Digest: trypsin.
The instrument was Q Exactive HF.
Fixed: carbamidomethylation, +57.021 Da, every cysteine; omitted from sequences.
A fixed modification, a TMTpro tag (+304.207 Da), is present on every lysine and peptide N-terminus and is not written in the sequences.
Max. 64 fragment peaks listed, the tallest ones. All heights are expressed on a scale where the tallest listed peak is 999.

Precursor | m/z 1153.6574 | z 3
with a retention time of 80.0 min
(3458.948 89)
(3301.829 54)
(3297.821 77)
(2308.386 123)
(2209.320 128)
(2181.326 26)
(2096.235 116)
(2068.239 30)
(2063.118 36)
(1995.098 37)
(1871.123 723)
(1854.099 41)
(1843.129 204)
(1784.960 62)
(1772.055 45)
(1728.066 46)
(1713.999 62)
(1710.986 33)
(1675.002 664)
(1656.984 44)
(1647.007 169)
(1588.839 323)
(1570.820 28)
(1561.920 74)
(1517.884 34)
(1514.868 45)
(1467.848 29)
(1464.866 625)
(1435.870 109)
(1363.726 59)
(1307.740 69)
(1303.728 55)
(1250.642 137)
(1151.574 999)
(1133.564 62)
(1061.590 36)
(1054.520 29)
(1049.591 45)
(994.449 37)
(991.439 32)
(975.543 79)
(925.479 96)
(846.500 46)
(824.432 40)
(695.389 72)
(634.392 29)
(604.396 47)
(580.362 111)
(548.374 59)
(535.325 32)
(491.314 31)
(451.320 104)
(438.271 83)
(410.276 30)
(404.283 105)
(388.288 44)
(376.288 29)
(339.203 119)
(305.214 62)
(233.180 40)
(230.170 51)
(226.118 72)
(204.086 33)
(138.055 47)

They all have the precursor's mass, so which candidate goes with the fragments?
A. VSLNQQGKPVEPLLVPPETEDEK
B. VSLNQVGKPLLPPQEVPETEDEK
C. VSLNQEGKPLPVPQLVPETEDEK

Option C. Match counts for b and y ions: 12 for A, 14 for B and 25 for C.

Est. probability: 99%
Peak labels: PQ internal 226.12 | intact tag 305.21 | PQL internal 339.20 | a1 376.29 | b1 404.28 | VPQL internal 438.27 | y1 451.32 | b2 491.31 | PVPQL internal 535.33 | y2 580.36 | b3 604.40 | PVPQLV internal 634.39 | y3 695.39 | y4 824.43 | b5 846.50 | y5 925.48 | b6 975.54 | y6 1054.52 | y7-18 1133.56 | y7 1151.57 | y8 1250.64 | y9 1363.73 | b8 1464.87 | b9 1561.92 | y11-18 1570.82 | y11 1588.84 | a10 1647.01 | b10-18 1656.98 | b10 1675.00 | b11 1772.06 | y13 1784.96 | a12 1843.13 | b12-17 1854.10 | b12 1871.12 | y15 1995.10 | a14 2068.24 | b14 2096.24 | a15 2181.33 | b15 2209.32 | b16 2308.39 | p 3458.95